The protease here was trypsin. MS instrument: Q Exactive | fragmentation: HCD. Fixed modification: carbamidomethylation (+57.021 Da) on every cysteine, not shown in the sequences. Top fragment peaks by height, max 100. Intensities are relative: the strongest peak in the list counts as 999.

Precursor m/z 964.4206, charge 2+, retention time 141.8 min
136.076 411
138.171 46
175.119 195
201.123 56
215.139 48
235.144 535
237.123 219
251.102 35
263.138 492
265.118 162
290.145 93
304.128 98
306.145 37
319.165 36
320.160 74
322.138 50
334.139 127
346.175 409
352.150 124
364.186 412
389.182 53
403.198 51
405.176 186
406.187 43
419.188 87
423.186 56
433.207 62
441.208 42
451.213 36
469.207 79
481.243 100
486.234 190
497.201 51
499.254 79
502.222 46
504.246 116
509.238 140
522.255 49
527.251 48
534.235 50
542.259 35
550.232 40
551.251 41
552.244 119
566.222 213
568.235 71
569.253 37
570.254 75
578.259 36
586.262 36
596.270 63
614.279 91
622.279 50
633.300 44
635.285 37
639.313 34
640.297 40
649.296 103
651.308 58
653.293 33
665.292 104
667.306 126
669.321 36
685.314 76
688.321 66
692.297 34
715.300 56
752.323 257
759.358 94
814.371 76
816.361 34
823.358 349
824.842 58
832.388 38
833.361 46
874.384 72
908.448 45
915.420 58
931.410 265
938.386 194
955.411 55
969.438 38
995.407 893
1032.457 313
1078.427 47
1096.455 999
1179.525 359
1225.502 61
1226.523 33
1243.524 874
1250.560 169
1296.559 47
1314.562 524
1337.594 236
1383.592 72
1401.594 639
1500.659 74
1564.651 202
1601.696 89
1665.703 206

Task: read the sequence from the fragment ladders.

The neutral mass calculated from the precursor m/z 964.4206 and charge 2+ is 1926.827 Da.

y series, C-terminal residue first, counted from water plus a proton (19.018):
y1 175.119: +156.101 = R
y2 290.145: +115.026 = D
y3 419.188: +129.043 = E
y4 566.222: +147.034 = M(+15.99)
y5 665.292: +99.070 = V
y6 752.323: +87.031 = S
y7 823.358: +71.035 = A
y8 938.386: +115.028 = D
y9 995.407: +57.021 = G
y10 1096.455: +101.048 = T
y11 1243.524: +147.069 = F
y12 1314.562: +71.038 = A
y13 1401.594: +87.032 = S
y14 1564.651: +163.057 = Y
y15 1665.703: +101.052 = T
Subtract the last y ion from the whole peptide (MH+): 262.13 = maybe V + Y; order not shown

The b ions, taken from the N-terminus, build up from a proton (1.007):
b2 263.138: +262.131 = maybe V + Y; order not shown
b3 364.186: +101.048 = T
b4 527.251: +163.065 = Y
b5 614.279: +87.028 = S
b6 685.314: +71.035 = A
b7 832.388: +147.074 = F

Partial sequence: {262.131}TYSAFTGDASVM(ox)EDR.

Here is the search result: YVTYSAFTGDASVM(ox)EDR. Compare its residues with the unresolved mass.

YV accounts for the 262.131 gap (calc. 262.132).
Total: 1926.831 Da calculated, 1926.827 Da from the precursor.

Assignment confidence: 99%
Assignments: Imm-Y = 136.08 | y1 = 175.12 | int VT = 201.12 | a2 = 235.14 | int TY-CO = 237.12 | int YS = 251.10 | b2 = 263.14 | int TY = 265.12 | y2 = 290.15 | int YSA-H2O = 304.13 | int SAF = 306.15 | int AFT = 320.16 | int YSA = 322.14 | int TYS-H2O = 334.14 | b3-H2O = 346.18 | int TYS = 352.15 | b3 = 364.19 | y3 = 419.19 | int TYSA = 423.19 | int YSAF = 469.21 | a4 = 499.25 | y4-CH4SO = 502.22 | b4-H2O = 509.24 | b4 = 527.25 | y4 = 566.22 | b5-H2O = 596.27 | b5 = 614.28 | y5 = 665.29 | b6-H2O = 667.31 | b6 = 685.31 | y6-CH4SO = 688.32 | y13-H2O++ = 692.30 | y6 = 752.32 | y7-CH4SO = 759.36 | b7-H2O = 814.37 | y7 = 823.36 | y15-NH3++ = 824.84 | b7 = 832.39 | y15++ = 833.36 | y16-NH3++ = 874.38 | b8-H2O = 915.42 | y9-CH4SO = 931.41 | y8 = 938.39 | p-H2O++ = 955.41 | y9 = 995.41 | y10-CH4SO = 1032.46 | y10 = 1096.46 | y11-CH4SO = 1179.53 | y11-H2O = 1225.50 | y11 = 1243.52 | y12-CH4SO = 1250.56 | y12-H2O = 1296.56 | y12 = 1314.56 | y13-CH4SO = 1337.59 | y13-H2O = 1383.59 | y13 = 1401.59 | y14-CH4SO = 1500.66 | y14 = 1564.65 | y15-CH4SO = 1601.70 | y15 = 1665.70